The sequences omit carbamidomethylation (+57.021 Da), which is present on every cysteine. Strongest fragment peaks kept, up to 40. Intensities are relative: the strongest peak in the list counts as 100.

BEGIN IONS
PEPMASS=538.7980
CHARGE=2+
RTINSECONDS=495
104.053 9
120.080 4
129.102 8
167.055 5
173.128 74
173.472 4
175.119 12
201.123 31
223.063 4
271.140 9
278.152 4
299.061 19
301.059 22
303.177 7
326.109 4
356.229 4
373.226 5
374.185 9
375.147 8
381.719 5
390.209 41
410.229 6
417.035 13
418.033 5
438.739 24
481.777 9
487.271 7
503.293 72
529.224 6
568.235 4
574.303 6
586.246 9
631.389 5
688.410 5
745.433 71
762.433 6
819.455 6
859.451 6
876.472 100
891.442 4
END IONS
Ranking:
1. SLMK(+114.04)ISQR 99%
Modifications: a diglycine remnant of ubiquitin on K4; Mass error: +0.6 ppm; Intensity explained: 73%; Bond coverage: 6 of 7; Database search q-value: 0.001; Cleavage: one end was not made by the enzyme; Order taken from the database: S1-L2
Explained peaks: 175.12 [y1] | 303.18 [y2] | 390.21 [y3] | 503.29 [y4] | 745.43 [y5] | 876.47 [y6] | 438.74 [y6²⁺] | 201.12 [b2] | 574.30 [b4] | 859.45 [y6-NH3] | 173.13 [a2] | 356.23 [internal K(+114.04)I] | 374.19 [internal MK(+114.04)] | 487.27 [internal LMK(+114.04)] | 104.05 [imm(M)]

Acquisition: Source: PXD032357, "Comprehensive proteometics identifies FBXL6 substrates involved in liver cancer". The biological source of the sample is Mus musculus. The sample: material: liver tissue; health: hepatocellular carcinoma. Protease: trypsin. Which instrument and fragmentation? Orbitrap Fusion and HCD.